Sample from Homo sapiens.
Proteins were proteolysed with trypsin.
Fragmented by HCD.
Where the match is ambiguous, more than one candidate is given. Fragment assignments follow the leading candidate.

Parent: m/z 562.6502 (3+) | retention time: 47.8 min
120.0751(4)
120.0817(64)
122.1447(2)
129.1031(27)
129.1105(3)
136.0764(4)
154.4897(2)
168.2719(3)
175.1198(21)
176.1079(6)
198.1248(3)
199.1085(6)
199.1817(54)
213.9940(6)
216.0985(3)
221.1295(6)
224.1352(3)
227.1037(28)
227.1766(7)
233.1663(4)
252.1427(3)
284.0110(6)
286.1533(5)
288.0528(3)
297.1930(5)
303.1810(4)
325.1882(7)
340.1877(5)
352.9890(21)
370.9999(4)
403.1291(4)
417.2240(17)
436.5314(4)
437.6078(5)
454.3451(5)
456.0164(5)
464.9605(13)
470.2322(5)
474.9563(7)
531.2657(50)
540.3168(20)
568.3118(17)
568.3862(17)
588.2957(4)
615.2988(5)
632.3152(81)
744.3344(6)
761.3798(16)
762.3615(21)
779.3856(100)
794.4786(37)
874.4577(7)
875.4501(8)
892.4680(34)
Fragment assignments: 120.0817 Imm-F, 175.1198 y_1, 199.1085 int(PE-CO), 199.1817 a_2, 216.0985 int(TN), 227.1037 int(PE), 227.1766 b_2, 286.1533 y_2-NH3, 303.1810 y_2, 340.1877 int(PEI), 417.2240 y_3, 454.3451 b_4, 531.2657 y_4, 568.3862 b_5, 632.3152 y_5, 761.3798 y_6-H2O, 762.3615 y_6-NH3, 779.3856 y_6, 794.4786 b_7, 874.4577 y_7-H2O, 875.4501 y_7-NH3, 892.4680 y_7
Peptide matches: {"LIKVNPEIFTNNQR": "very high"}
Modifications: none | Calculated mass: 1684.9261 Da | Error: +1.6 ppm | Matched intensity: 73% | Cleavages seen: 10 of 13 | Source protein: Sciellin (SCEL, O95171) | Precursor neutral mass: 1684.929 Da